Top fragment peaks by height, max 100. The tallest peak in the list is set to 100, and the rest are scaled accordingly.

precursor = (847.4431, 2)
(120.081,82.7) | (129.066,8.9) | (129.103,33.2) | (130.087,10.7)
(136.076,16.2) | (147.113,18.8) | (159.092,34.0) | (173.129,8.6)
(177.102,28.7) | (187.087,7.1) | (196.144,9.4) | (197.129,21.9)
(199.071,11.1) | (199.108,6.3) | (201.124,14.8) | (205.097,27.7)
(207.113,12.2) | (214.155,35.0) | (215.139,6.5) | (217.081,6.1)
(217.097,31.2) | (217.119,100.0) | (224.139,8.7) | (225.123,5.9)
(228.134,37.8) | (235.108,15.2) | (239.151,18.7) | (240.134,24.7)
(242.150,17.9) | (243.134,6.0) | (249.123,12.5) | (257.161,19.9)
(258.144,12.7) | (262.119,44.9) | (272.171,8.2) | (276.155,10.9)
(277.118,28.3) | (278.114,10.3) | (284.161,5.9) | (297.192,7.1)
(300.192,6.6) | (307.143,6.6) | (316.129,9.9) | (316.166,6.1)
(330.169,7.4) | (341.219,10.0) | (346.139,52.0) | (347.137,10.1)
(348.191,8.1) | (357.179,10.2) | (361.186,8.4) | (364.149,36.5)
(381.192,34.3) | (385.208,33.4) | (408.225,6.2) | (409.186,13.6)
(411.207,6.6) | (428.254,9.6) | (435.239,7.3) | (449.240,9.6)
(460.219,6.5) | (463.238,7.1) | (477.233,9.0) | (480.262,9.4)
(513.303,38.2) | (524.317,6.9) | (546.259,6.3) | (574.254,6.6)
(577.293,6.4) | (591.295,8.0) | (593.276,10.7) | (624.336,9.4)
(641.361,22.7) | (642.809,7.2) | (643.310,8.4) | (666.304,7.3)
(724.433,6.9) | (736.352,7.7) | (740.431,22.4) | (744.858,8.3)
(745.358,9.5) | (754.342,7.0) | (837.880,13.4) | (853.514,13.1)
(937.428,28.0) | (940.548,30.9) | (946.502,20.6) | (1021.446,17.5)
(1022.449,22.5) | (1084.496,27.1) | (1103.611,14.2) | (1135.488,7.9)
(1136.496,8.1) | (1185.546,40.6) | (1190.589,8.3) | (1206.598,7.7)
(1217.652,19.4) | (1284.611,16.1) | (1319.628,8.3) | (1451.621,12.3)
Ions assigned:
immonium F: 120.081
immonium Y: 136.076
y2-18: 199.108
a2: 207.113
b2-18: 217.097
y2: 217.119
b2: 235.108
internal KPA: 297.192
internal SLV: 300.192
internal LVQ: 341.219
b3-18: 346.139
internal EIN: 357.179
b3: 364.149
y4: 385.208
internal SLVQ: 428.254
a4: 449.240
b4: 477.233
y5: 513.303
b5-17: 574.254
y6-17: 624.336
y6: 641.361
y7: 740.431
b6: 754.342
y8: 853.514
b8-17: 937.428
y9: 940.548
y10: 1103.611
y11: 1217.652
Proposed sequence: FSEINYSLVQKPAPT
Confidence: 99%
Mods: none; Elemental formula: C78H120N18O24; Precursor mass error: -0.4 ppm; Matched intensity: 40%; Backbone bonds with an ion: 11 of 14; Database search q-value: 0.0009; Source protein: Bactericidal permeability-increasing protein (NEMVEDRAFT_v1g170435, A7SGM5); Location: 221-235; Protein's organism: Nematostella vectensis; Peptide ends: one end was not made by the enzyme; Order taken from the database: F1-S2, P12-A13, P14-T15

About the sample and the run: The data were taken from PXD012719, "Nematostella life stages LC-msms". Species: Nematostella vectensis. The protease used was trypsin. Spectra were recorded on Q Exactive using HCD fragmentation.